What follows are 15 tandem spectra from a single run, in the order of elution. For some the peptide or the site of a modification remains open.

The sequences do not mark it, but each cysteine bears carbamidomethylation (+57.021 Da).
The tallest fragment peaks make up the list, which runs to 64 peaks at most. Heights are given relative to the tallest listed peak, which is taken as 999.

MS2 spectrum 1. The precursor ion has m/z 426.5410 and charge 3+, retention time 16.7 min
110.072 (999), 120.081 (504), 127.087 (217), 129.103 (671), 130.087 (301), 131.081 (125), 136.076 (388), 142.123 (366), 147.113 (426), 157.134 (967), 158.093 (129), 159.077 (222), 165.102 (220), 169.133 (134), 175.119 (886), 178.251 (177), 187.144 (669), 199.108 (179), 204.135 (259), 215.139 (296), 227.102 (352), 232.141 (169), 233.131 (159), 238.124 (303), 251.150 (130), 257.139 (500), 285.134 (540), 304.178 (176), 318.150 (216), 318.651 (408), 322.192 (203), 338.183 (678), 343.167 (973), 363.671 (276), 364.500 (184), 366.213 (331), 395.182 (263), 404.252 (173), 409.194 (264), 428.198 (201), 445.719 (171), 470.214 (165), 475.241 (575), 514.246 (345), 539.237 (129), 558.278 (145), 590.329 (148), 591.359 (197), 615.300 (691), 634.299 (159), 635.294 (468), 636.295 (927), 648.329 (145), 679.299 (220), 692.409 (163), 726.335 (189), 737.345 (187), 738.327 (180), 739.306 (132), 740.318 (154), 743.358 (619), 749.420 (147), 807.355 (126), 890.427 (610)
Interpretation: AIHFQGM(ox)HYR at M+2
Confidence in the match: almost certain
Close rivals: nothing close
Modified residues: oxidation on M7
Chemical formula: C57H82N18O14S
Calculated mass: 1274.5979 Da
Backbone bonds with an ion: 7 of 9
Peak annotations: 175.119 [y1], 338.183 [y2], 475.241 [y3], 238.124 [y3 2+], 679.299 [y5], 807.355 [y6], 364.500 [y8 3+], 322.192 [b3], 158.093 [y1-NH3], 558.278 [y4-CH4SO], 615.300 [y5-CH4SO], 743.358 [y6-CH4SO], 890.427 [y7-CH4SO], 304.178 [b3-H2O], 157.134 [a2], 470.214 [HFQG internal], 110.072 [immonium H], 120.081 [immonium F], 136.076 [immonium Y]

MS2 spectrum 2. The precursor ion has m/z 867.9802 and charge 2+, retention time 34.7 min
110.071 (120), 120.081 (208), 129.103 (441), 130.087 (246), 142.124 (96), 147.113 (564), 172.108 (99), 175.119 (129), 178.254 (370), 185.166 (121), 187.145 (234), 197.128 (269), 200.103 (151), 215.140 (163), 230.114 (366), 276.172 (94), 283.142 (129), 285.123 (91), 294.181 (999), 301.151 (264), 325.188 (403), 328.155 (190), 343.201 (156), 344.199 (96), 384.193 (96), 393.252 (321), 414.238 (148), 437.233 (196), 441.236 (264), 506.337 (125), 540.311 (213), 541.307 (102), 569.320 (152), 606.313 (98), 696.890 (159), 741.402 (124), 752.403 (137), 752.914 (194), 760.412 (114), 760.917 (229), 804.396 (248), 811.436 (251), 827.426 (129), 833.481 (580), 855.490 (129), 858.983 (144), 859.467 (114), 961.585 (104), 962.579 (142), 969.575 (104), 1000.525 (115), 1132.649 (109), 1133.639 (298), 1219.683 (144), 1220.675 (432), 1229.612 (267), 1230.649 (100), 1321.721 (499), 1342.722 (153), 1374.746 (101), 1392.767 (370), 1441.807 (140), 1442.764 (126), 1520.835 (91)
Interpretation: ITQATSGN(deam)KPTEIVFK
Confidence in the match: highly likely
Close rivals: nothing close
Modified residues: deamidation on N8
Chemical formula: C77H127N19O26
Calculated mass: 1733.9200 Da
Backbone bonds with an ion: 12 of 15
Peak annotations: 147.113 [y1], 294.181 [y2], 393.252 [y3], 506.337 [y4], 833.481 [y7], 961.585 [y8], 1133.639 [y10], 1220.675 [y11], 1321.721 [y12], 1392.767 [y13], 696.890 [y13 2+], 1520.835 [y14], 760.917 [y14 2+], 811.436 [y15 2+], 215.140 [b2], 343.201 [b3], 414.238 [b4], 1229.612 [b12], 1342.722 [b13], 129.103 [y1-H2O], 130.087 [y1-NH3], 276.172 [y2-H2O], 1374.746 [y13-H2O], 752.403 [y14-NH3 2+], 197.128 [b2-H2O], 325.188 [b3-H2O], 606.313 [b12-H2O 2+], 187.145 [a2], 858.983 [p-H2O 2+], 859.467 [p-NH3 2+], 172.108 [QA-CO internal], 200.103 [QA internal], 230.114 [TQ internal], 283.142 [TQA-H2O internal], 301.151 [TQA internal], 328.155 [PTE internal], 441.236 [PTEI internal], 540.311 [PTEIV internal], 120.081 [immonium F]

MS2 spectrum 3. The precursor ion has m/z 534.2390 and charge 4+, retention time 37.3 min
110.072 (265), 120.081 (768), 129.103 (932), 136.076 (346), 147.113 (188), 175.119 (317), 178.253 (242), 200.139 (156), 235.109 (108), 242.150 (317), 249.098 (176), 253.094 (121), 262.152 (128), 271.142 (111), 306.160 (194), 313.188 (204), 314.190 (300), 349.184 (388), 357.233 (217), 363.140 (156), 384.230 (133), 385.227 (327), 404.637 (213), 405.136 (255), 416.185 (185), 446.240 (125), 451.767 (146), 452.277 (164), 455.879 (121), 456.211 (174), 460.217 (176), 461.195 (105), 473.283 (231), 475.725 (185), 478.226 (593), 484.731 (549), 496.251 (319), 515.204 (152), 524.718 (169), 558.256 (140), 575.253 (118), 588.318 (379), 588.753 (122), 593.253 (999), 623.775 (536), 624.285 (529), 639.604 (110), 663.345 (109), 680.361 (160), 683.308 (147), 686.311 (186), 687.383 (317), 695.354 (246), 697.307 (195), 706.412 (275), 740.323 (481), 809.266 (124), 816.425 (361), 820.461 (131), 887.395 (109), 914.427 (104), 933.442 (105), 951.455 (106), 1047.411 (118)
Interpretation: AKENN(deam)IDHAHDFFDESSR at M+1
Confidence in the match: about even
Close rivals: AKEN(deam)NIDHAHDFFDESSR at M+1 (about even)
Peak annotations (first sequence): 175.119 [y1], 262.152 [y2], 349.184 [y3], 478.226 [y4], 593.253 [y5], 740.323 [y6], 887.395 [y7], 200.139 [b2], 558.256 [b5], 623.775 [b11 2+], 416.185 [b11 3+], 697.307 [b12 2+], 460.217 [y4-H2O], 461.195 [y4-NH3], 110.072 [immonium H], 120.081 [immonium F]

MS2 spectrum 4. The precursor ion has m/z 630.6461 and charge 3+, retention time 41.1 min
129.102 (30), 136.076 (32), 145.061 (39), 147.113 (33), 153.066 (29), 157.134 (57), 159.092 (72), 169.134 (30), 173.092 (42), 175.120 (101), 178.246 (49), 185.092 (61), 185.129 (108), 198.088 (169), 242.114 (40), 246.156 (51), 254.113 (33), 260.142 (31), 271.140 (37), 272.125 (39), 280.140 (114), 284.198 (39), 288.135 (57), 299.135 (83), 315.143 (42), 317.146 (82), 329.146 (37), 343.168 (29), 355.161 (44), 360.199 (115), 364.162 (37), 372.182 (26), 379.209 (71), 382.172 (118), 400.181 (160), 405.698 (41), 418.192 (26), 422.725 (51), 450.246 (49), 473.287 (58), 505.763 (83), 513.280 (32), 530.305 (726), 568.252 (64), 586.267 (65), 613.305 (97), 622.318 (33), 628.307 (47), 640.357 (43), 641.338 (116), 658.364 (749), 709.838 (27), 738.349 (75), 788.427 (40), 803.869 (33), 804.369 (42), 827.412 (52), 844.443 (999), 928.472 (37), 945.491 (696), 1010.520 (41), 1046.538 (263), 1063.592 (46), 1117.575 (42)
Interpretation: IAVMGYGSQ(deam)GHSQAQNLK
Confidence in the match: more likely than not
Close rivals: IAVMGYGSQGHSQAQN(deam)LK (less likely)
Peak annotations (first sequence): 147.113 [y1], 788.427 [y7], 628.307 [y12 2+], 709.838 [y13 2+], 738.349 [y14 2+], 803.869 [y15 2+], 185.129 [b2], 284.198 [b3], 129.102 [y1-H2O], 586.267 [b12-H2O 2+], 157.134 [a2], 136.076 [immonium Y], 804.369 [y15 2+ isotope]

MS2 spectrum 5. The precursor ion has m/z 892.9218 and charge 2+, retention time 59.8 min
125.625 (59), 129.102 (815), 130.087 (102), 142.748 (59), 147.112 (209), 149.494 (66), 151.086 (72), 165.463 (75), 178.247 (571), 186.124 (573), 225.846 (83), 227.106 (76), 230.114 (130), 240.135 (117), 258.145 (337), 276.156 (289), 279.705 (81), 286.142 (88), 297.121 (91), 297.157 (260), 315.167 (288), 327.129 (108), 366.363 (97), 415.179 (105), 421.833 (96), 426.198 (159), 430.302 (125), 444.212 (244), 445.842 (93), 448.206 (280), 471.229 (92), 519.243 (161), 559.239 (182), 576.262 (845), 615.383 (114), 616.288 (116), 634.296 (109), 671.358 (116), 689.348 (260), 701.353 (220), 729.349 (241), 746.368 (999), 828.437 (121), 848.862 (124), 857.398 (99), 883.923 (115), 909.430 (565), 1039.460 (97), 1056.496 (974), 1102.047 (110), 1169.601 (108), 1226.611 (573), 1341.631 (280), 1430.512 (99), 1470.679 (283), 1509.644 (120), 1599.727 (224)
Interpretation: GKEEN(deam)GIFYGLGAGDEK
Confidence in the match: almost certain
Close rivals: nothing close
Modified residues: deamidation on N5
Chemical formula: C78H117N19O29
Calculated mass: 1783.8265 Da
Backbone bonds with an ion: 14 of 16
Peak annotations: 147.112 [y1], 276.156 [y2], 448.206 [y4], 519.243 [y5], 576.262 [y6], 689.348 [y7], 746.368 [y8], 909.430 [y9], 1056.496 [y10], 1169.601 [y11], 1226.611 [y12], 1341.631 [y13], 1470.679 [y14], 1599.727 [y15], 186.124 [b2], 315.167 [b3], 444.212 [b4], 559.239 [b5], 729.349 [b7], 1039.460 [b9], 129.102 [y1-H2O], 130.087 [y1-NH3], 258.145 [y2-H2O], 297.157 [b3-H2O], 426.198 [b4-H2O], 701.353 [a7], 883.923 [p-H2O 2+], 286.142 [N(deam)GI internal]

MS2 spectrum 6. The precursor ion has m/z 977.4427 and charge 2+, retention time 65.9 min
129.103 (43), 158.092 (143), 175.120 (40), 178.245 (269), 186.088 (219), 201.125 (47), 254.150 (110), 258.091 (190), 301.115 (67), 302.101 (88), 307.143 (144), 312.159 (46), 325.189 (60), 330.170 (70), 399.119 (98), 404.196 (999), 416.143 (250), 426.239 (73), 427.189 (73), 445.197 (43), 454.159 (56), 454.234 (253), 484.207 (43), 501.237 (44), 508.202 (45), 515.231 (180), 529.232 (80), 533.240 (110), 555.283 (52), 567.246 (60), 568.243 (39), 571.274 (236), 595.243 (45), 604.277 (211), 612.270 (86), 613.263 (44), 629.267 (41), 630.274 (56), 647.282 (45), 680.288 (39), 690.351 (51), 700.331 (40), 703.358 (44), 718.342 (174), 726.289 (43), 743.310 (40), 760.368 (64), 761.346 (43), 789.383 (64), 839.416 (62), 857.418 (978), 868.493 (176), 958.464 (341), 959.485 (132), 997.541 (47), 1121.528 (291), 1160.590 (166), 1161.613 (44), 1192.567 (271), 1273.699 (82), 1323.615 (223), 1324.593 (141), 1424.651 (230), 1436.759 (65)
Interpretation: NADDLTMAYTPGVAEPCK at M+1
Confidence in the match: almost certain
Close rivals: nothing close
Modified residues: only the fixed ones
Chemical formula: C82H129N21O30S2
Calculated mass: 1951.8656 Da
Backbone bonds with an ion: 14 of 17
Peak annotations: 307.143 [y2], 404.196 [y3], 533.240 [y4], 604.277 [y5], 760.368 [y7], 857.418 [y8], 958.464 [y9], 1121.528 [y10], 1192.567 [y11], 1323.615 [y12], 1424.651 [y13], 186.088 [b2], 301.115 [b3], 416.143 [b4], 529.232 [b5], 630.274 [b6], 129.103 [y1-H2O], 515.231 [y4-H2O], 839.416 [y8-H2O], 399.119 [b4-NH3], 612.270 [b6-H2O], 743.310 [b7-H2O], 158.092 [a2], 254.150 [PGV internal], 258.091 [PC internal], 302.101 [ADD internal], 325.189 [PGVA internal], 445.197 [DDLT internal]

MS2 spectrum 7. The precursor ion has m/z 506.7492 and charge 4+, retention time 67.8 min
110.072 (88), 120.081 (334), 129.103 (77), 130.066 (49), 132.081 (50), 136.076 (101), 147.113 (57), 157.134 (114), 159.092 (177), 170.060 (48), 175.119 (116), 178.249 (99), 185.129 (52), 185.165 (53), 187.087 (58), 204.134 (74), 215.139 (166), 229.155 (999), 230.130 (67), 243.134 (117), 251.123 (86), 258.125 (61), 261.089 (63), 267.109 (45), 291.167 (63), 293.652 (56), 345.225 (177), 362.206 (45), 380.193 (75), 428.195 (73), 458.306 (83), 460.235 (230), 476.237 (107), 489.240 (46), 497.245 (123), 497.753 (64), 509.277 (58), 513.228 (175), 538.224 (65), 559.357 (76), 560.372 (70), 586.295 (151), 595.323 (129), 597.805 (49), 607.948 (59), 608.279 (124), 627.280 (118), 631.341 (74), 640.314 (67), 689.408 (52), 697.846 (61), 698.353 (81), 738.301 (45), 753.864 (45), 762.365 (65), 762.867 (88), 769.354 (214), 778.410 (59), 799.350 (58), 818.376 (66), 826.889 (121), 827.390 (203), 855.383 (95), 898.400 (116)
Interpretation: IAWEEAEHAAHFAELNGK at M+1
Confidence in the match: almost certain
Close rivals: nothing close
Modified residues: none
Chemical formula: C91H131N25O28
Calculated mass: 2021.9595 Da
Backbone bonds with an ion: 9 of 17
Peak annotations: 147.113 [y1], 204.134 [y2], 631.341 [y6], 778.410 [y7], 597.805 [y11 2+], 697.846 [y13 2+], 762.365 [y14 2+], 826.889 [y15 2+], 185.129 [b2], 129.103 [y1-H2O], 818.376 [y15-NH3 2+], 157.134 [a2], 110.072 [immonium H], 120.081 [immonium F], 159.092 [immonium W], 698.353 [y13 2+ isotope], 762.867 [y14 2+ isotope], 827.390 [y15 2+ isotope]

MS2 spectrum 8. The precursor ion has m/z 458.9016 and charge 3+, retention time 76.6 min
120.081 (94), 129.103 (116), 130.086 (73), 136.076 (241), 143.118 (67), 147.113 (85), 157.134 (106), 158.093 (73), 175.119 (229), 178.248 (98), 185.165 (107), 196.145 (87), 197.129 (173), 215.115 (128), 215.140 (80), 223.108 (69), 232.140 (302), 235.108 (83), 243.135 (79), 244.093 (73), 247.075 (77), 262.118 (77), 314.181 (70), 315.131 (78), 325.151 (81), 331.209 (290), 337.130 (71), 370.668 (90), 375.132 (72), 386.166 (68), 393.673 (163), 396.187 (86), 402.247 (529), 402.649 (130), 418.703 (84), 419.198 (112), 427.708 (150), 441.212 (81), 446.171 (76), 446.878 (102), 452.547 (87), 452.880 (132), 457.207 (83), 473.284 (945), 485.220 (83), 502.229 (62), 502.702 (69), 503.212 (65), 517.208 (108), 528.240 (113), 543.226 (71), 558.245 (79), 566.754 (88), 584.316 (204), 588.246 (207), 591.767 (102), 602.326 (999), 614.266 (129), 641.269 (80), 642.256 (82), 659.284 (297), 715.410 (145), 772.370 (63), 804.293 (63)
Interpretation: MDQAAAAIEAAVGR at M+1
Confidence in the match: almost certain
Close rivals: nothing close
Modified residues: none
Chemical formula: C56H96N18O20S
Calculated mass: 1372.6769 Da
Backbone bonds with an ion: 12 of 13
Peak annotations: 175.119 [y1], 232.140 [y2], 331.209 [y3], 402.247 [y4], 473.284 [y5], 602.326 [y6], 715.410 [y7], 247.075 [b2], 375.132 [b3], 446.171 [b4], 517.208 [b5], 588.246 [b6], 659.284 [b7], 772.370 [b8], 158.093 [y1-NH3], 215.115 [y2-NH3], 314.181 [y3-NH3], 584.316 [y6-H2O], 641.269 [b7-H2O], 642.256 [b7-NH3], 215.140 [IE-CO internal], 243.135 [IE internal], 244.093 [DQ internal], 315.131 [DQA internal], 386.166 [DQAA internal]

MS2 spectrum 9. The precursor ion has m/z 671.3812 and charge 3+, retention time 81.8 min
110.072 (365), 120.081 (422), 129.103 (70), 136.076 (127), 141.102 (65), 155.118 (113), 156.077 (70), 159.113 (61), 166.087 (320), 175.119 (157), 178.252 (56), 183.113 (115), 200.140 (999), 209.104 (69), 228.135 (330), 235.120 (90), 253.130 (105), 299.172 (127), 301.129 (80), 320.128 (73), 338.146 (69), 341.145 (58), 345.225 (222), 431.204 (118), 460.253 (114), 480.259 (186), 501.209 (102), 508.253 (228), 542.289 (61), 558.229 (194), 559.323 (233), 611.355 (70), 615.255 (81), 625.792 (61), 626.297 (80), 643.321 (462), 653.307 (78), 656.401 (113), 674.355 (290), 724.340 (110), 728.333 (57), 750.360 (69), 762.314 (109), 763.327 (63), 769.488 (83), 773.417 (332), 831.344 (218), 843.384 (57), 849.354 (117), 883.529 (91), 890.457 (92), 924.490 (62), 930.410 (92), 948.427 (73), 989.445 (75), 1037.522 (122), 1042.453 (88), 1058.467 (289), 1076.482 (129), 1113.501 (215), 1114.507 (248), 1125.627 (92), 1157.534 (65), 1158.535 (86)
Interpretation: KLETLALNAGNIVDVN(deam)GLR at M+1
Confidence in the match: about even
Close rivals: nothing close
Peak annotations: 175.119 [y1], 345.225 [y3], 460.253 [y4], 559.323 [y5], 674.355 [y6], 773.417 [y7], 656.401 [b6], 769.488 [b7], 883.529 [b8], 1125.627 [b11], 542.289 [y5-NH3], 611.355 [b12-NH3 2+]

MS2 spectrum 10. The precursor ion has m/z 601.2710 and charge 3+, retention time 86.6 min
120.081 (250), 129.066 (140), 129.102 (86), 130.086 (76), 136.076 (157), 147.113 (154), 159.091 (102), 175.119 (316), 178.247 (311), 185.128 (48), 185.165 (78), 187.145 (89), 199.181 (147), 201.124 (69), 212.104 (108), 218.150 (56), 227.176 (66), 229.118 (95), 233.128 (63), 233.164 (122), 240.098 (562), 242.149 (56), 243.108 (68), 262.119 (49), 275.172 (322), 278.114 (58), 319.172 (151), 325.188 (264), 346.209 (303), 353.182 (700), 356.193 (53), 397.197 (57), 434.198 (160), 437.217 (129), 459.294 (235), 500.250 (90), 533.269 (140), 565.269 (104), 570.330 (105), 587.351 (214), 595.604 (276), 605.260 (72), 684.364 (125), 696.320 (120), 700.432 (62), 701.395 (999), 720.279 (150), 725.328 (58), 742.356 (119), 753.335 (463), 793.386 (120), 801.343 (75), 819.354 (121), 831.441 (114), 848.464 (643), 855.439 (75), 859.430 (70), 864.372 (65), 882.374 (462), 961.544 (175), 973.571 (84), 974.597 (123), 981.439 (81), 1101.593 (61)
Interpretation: GM(ox)ETAVDVVEGMQFDR at M+2
Confidence in the match: almost certain
Close rivals: nothing close
Modified residues: oxidation on M2
Chemical formula: C74H118N20O28S2
Calculated mass: 1798.7866 Da
Backbone bonds with an ion: 9 of 15
Peak annotations: 175.119 [y1], 437.217 [y3], 565.269 [y4], 696.320 [y5], 753.335 [y6], 882.374 [y7], 981.439 [y8], 605.260 [b6], 720.279 [b7], 819.354 [b8], 864.372 [y7-H2O], 725.328 [y13-NH3 2+], 801.343 [b8-H2O], 120.081 [immonium F]

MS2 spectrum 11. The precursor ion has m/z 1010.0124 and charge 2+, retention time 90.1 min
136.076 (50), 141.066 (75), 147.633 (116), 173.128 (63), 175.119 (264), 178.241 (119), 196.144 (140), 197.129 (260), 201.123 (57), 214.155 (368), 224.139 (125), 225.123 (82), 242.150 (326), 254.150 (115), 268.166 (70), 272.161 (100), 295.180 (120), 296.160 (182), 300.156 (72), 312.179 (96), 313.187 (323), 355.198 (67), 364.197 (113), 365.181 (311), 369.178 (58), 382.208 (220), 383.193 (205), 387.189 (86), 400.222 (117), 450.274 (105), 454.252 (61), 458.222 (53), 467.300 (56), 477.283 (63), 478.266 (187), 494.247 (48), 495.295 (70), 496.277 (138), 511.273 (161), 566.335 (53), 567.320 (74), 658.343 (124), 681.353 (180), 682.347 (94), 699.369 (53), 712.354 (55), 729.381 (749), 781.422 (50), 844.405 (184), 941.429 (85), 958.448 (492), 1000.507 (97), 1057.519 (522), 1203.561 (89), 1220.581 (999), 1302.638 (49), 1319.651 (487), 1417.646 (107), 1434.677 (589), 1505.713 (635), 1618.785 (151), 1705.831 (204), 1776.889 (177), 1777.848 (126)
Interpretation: QLASLADVYVNDAFGAAHR at M+1
Confidence in the match: almost certain
Close rivals: nothing close
Modified residues: none
Chemical formula: C89H136N26O28
Calculated mass: 2017.0017 Da
Backbone bonds with an ion: 16 of 18
Peak annotations: 175.119 [y1], 312.179 [y2], 454.252 [y4], 511.273 [y5], 658.343 [y6], 729.381 [y7], 844.405 [y8], 958.448 [y9], 1057.519 [y10], 1220.581 [y11], 1319.651 [y12], 1434.677 [y13], 1505.713 [y14], 1618.785 [y15], 1705.831 [y16], 242.150 [b2], 313.187 [b3], 400.222 [b4], 699.369 [b7], 494.247 [y5-NH3], 712.354 [y7-NH3], 941.429 [y9-NH3], 1203.561 [y11-NH3], 1417.646 [y13-NH3], 224.139 [b2-H2O], 225.123 [b2-NH3], 295.180 [b3-H2O], 296.160 [b3-NH3], 382.208 [b4-H2O], 383.193 [b4-NH3], 495.295 [b5-H2O], 496.277 [b5-NH3], 566.335 [b6-H2O], 567.320 [b6-NH3], 681.353 [b7-H2O], 682.347 [b7-NH3], 214.155 [a2], 1000.507 [p-H2O 2+], 173.128 [SL-CO internal], 201.123 [SL internal], 254.150 [LAS-H2O internal], 272.161 [LAS internal], 300.156 [LAD internal], 387.189 [SLAD internal], 136.076 [immonium Y]

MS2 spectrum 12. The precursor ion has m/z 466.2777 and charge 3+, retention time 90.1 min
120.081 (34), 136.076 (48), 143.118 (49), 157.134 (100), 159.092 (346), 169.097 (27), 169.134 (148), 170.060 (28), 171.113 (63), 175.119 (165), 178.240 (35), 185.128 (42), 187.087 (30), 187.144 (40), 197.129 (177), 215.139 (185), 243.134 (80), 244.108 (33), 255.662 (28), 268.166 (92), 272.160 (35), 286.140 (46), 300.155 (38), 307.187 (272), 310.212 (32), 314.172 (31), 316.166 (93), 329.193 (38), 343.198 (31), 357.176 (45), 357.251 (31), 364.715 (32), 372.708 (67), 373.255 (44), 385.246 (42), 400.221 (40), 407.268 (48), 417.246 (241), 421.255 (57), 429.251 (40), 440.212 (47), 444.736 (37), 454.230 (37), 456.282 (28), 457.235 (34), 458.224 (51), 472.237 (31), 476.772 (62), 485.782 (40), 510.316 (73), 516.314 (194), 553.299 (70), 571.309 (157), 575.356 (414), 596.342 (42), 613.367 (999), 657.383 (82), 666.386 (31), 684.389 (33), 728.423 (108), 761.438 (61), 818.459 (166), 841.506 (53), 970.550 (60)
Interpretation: ITAVADLVPVLER at M+1
Confidence in the match: almost certain
Close rivals: nothing close
Modified residues: none
Chemical formula: C63H110N16O19
Calculated mass: 1394.8133 Da
Backbone bonds with an ion: 9 of 12
Peak annotations: 175.119 [y1], 417.246 [y3], 516.314 [y4], 613.367 [y5], 307.187 [y5 2+], 215.139 [b2], 385.246 [b4], 456.282 [b5], 571.309 [b6], 684.389 [b7], 400.221 [y3-NH3], 596.342 [y5-NH3], 197.129 [b2-H2O], 268.166 [b3-H2O], 553.299 [b6-H2O], 666.386 [b7-H2O], 187.144 [a2], 357.251 [a4], 143.118 [AV-CO internal], 171.113 [AV internal], 243.134 [LE internal], 272.160 [TAV internal], 286.140 [VAD internal], 300.155 [ADL internal], 310.212 [LVP internal], 343.198 [TAVA internal], 357.176 [AVAD internal]

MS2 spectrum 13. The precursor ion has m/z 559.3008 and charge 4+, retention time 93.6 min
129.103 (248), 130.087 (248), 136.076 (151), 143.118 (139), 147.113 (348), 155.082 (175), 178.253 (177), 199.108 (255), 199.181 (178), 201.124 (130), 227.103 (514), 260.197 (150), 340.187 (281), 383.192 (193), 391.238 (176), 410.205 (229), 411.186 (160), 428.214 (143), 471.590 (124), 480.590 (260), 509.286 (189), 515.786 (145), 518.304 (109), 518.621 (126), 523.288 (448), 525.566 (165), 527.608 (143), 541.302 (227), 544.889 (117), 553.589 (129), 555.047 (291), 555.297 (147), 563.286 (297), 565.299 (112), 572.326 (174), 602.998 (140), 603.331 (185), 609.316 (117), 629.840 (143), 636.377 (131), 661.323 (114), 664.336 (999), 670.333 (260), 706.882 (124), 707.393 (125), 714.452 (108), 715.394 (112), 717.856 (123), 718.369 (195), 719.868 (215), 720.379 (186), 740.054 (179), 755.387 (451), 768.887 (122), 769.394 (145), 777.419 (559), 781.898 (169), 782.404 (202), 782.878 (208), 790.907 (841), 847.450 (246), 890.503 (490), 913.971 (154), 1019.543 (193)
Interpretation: QADILIAAVGKPELITGDMIK with a calcium ion in place of two protons (+37.947 Da) (unlocalised)
Confidence in the match: highly likely
Close rivals: nothing close
Peak annotations: 147.113 [y1], 260.197 [y2], 391.238 [y3], 563.286 [y5], 664.336 [y6], 777.419 [y7], 890.503 [y8], 670.333 [y12 2+], 719.868 [y13 2+], 755.387 [y14 2+], 790.907 [y15 2+], 527.608 [y15 3+], 847.450 [y16 2+], 565.299 [y16 3+], 602.998 [y17 3+], 428.214 [b4], 541.302 [b5], 129.103 [y1-H2O], 130.087 [y1-NH3], 661.323 [y12-H2O 2+], 781.898 [y15-H2O 2+], 410.205 [b4-H2O], 411.186 [b4-NH3], 523.288 [b5-H2O], 636.377 [b6-H2O], 720.379 [b14-H2O 2+], 913.971 [b18-NH3 2+], 555.047 [p-NH3 4+], 555.297 [p-NH3 4+ isotope], 603.331 [y17 3+ isotope], 782.404 [y15-H2O 2+ isotope]

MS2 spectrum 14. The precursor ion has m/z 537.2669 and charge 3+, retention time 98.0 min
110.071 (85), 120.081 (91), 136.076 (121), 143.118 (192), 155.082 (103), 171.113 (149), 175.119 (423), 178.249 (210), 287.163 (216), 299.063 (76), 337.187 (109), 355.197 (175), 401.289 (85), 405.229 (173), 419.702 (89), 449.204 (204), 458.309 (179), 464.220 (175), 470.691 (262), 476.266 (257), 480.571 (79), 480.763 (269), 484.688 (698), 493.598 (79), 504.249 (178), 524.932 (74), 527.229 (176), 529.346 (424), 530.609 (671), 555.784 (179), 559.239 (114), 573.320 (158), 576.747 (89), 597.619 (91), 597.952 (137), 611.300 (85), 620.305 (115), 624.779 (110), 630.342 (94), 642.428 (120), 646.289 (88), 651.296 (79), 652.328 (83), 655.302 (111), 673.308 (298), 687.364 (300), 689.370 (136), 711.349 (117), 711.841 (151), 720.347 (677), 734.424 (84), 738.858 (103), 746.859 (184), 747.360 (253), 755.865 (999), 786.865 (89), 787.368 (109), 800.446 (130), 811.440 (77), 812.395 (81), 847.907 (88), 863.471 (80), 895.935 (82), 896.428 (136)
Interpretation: VAAEEGFPEIAAVLR, carrying a calcium ion in place of two protons (+37.947 Da) at an undetermined site
Confidence in the match: highly likely
Close rivals: nothing close
Peak annotations: 175.119 [y1], 458.309 [y4], 529.346 [y5], 642.428 [y6], 555.784 [y10 2+], 620.305 [y11 2+], 720.347 [y13 2+], 755.865 [y14 2+], 504.249 [y14 3+], 171.113 [b2], 611.300 [y11-H2O 2+], 746.859 [y14-H2O 2+], 143.118 [a2], 120.081 [immonium F], 747.360 [y14-H2O 2+ isotope]

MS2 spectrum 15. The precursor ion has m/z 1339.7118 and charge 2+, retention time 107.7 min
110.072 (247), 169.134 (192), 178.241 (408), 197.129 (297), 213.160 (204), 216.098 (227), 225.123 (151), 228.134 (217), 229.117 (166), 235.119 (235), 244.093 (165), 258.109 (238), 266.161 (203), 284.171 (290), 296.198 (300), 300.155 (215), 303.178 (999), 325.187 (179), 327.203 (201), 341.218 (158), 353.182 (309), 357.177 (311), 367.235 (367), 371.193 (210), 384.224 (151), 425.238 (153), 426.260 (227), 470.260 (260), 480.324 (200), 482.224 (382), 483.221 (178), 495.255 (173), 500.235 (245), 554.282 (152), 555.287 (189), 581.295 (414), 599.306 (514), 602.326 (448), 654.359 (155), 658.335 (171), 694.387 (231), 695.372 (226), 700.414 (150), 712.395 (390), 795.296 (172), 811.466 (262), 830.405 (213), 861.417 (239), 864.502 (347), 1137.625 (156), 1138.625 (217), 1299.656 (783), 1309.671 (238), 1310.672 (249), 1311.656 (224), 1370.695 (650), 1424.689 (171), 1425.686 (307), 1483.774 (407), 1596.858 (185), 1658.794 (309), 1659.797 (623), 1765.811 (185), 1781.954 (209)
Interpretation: GVLDAVNNINAIIAPELVGSDALDQR at M+1
Confidence in the match: more likely than not
Close rivals: GVLDAVN(deam)NINAIIAPELVGSDALDQR (less likely); GVLDAVNN(deam)INAIIAPELVGSDALDQR (less likely)
Peak annotations (first sequence): 303.178 [y2], 602.326 [y5], 861.417 [y8], 1299.656 [y12], 1370.695 [y13], 1483.774 [y14], 1596.858 [y15], 1781.954 [y17], 300.155 [LDA internal], 357.177 [LDQ internal]

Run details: Sample species: Moorella thermoacetica ATCC 39073. Proteomics of the Moorella thermoacetica-CdS photosynthetic biohybrid system, aiming to clarify electron transport, CO2 fixation and energy production. Conditions of this sample: strain: ATCC 39073. The proteins underwent trypsin digestion. The spectra come from Orbitrap Fusion Lumos, and fragmentation was by HCD.